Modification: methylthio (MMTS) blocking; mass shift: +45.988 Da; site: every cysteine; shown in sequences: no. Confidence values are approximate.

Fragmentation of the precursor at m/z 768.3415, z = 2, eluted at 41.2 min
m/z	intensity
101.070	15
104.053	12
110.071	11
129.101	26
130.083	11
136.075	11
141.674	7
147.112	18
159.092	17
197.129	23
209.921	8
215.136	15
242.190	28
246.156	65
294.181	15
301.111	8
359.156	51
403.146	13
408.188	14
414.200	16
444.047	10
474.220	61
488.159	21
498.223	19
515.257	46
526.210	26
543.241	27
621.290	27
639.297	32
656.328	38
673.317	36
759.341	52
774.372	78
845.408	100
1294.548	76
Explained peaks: a1 = 101.070, imm(W) = 159.092, y2 = 246.156, y9-H2O++ = 414.200, b5-NH3 = 488.159, y5-NH3 = 498.223, y5 = 515.257, y7 = 673.317, parent-H2O++ = 759.341, y8 = 774.372, y9 = 845.408, y13 = 1294.548
What it could be: {"QLGCGWATSAPGN(+0.98)AR": "fairly confident"}
PTMs: deamidation on N13 | Elemental formula: C63H98N20O21S2 | Monoisotopic mass: 1534.6657 Da | Precursor mass error: +1.8 ppm | Intensity explained: 52% | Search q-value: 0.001 | From protein: Scavenger receptor cysteine-rich domain-containing protein DMBT1 (DMBT1, Q9UGM3) | Organism: Homo sapiens | Measured neutral mass: 1534.668 Da

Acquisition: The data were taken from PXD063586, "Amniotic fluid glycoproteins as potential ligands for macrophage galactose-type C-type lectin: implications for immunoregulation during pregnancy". Taxonomy: Homo sapiens. Sample details: material: amniotic fluid. The peptides result from digestion with trypsin. Instrument of acquisition: Orbitrap Exploris 480.